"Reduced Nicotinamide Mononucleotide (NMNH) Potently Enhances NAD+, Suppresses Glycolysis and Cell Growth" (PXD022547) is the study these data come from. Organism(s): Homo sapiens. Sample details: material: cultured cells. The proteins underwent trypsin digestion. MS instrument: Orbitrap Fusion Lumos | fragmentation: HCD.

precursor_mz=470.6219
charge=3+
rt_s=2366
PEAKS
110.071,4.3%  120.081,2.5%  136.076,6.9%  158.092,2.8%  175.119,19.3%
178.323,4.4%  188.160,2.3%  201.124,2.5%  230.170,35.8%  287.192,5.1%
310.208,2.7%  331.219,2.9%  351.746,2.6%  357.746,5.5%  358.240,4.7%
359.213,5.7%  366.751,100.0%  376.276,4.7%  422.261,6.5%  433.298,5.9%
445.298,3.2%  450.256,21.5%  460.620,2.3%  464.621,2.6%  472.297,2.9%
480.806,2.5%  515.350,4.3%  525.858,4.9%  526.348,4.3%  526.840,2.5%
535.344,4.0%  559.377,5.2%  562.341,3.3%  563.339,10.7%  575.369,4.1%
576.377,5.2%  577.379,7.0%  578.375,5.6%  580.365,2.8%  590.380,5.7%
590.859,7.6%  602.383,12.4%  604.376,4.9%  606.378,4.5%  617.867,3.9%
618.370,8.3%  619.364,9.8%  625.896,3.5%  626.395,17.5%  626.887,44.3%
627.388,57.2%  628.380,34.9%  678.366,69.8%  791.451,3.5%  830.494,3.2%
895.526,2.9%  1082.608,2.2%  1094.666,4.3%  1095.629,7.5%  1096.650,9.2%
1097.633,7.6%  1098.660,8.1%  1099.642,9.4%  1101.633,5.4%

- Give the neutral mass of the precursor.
  Subtract 1.00728 from the m/z and multiply the result by 3: 1408.844 Da.

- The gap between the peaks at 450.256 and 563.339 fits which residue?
  Delta = 113.083; match: leucine or isoleucine (L/I) (residue mass 113.084).

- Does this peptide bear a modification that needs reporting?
  Yes. Modification entry: a TMT 6/10/11-plex tag on the N-terminus and a TMT 6/10/11-plex tag on K7.

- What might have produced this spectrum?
  [+229.1629]-GYIDLSK[+229.1629]R 99%

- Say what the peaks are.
  175.119 y1 | 310.208 y3++ | 366.751 y4++ | 480.806 y6++ | 562.341 y7++ | 287.192 b1 | 450.256 b2 | 563.339 b3 | 678.366 b4 | 791.451 b5 | 618.370 b7++ | 158.092 y1-NH3 | 515.350 y2-NH3 | 602.383 y3-NH3 | 357.746 y4-H2O++ | 358.240 y4-NH3++ | 830.494 y5-NH3 | 472.297 y6-NH3++ | 422.261 a2 | 535.344 a3 | 464.621 precursor-H2O+++ | 201.124 internal-LS | 445.298 internal-SK[+229.1629] | 136.076 Y immonium | 230.170 intact tag

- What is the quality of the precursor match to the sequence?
  A theoretical m/z of 470.6221 puts the error at -0.4 ppm.